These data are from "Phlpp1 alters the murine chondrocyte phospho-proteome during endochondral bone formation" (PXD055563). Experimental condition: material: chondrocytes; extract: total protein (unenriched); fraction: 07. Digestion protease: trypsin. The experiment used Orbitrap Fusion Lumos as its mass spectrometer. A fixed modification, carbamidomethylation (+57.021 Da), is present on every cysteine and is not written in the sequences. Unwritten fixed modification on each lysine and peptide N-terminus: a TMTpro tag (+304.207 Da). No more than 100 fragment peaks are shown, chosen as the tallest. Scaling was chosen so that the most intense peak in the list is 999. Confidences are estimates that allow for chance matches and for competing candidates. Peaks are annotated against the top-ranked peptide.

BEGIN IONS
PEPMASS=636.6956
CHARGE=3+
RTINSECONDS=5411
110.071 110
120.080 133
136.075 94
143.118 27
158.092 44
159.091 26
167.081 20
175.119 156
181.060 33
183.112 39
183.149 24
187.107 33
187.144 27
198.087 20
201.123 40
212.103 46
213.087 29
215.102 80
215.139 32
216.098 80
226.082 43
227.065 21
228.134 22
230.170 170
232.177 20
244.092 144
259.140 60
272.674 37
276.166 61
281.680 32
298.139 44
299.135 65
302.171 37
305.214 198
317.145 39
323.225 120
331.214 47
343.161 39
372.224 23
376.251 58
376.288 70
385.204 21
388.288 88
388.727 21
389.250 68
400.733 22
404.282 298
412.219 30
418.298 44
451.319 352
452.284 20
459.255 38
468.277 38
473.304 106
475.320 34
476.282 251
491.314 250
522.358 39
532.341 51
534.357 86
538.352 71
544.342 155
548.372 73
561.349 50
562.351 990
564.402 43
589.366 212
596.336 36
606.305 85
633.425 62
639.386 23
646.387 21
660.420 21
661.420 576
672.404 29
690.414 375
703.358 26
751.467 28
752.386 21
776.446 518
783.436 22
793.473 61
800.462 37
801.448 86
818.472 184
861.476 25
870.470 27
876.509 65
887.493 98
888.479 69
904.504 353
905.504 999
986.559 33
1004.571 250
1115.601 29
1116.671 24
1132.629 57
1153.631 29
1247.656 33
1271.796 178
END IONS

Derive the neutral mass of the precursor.
Result 1907.065 Da; calc: (m/z − 1.00728) × 3.

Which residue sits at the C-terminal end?
Residue: arginine (R).

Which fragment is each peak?
y1 at 175.119, y2 at 276.166, y3 at 389.250, y4 at 476.282, y5 at 589.366, y6 at 690.414, y7 at 818.472, y8 at 905.504, y9 at 1004.571, y10 at 1132.629, y11 at 1247.656, b1 at 404.282, b2 at 491.314, b3 at 562.351, b4 at 661.420, b5 at 776.446, b6 at 904.504, y1-17 at 158.092, y2-17 at 259.140, y3-17 at 372.224, y4-17 at 459.255, y6-18 at 672.404, y7-18 at 800.462, y7-17 at 801.448, y7-18^2+ at 400.733, y8-17 at 888.479, y10-17 at 1115.601, b2-18 at 473.304, b3-18 at 544.342, a1 at 376.288, a3 at 534.357, a4 at 633.425, a6 at 876.509, internal-IS-18 at 183.112, internal-VS at 187.107, internal-TI-28 at 187.144, internal-SQ-18 at 198.087, internal-IS at 201.123, internal-VD at 215.102, internal-TI at 215.139, internal-SQ at 216.098, internal-QV at 228.134, internal-DQ at 244.092, internal-SQT-18 at 299.135, internal-TIS at 302.171, internal-SQT at 317.145, internal-VDQ at 343.161, tag ion at 305.214

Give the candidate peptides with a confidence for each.
VSAVDQVSQTISLTR (confidence 99%)

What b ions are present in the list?
b1, b2, b3, b4, b5 and b6.

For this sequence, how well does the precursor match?
Calc. m/z 636.6956, error +0.1 ppm.

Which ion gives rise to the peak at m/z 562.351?
The peak at m/z 562.351 is assigned to b3, which represents the first 3 residues (VSA), charge 1+.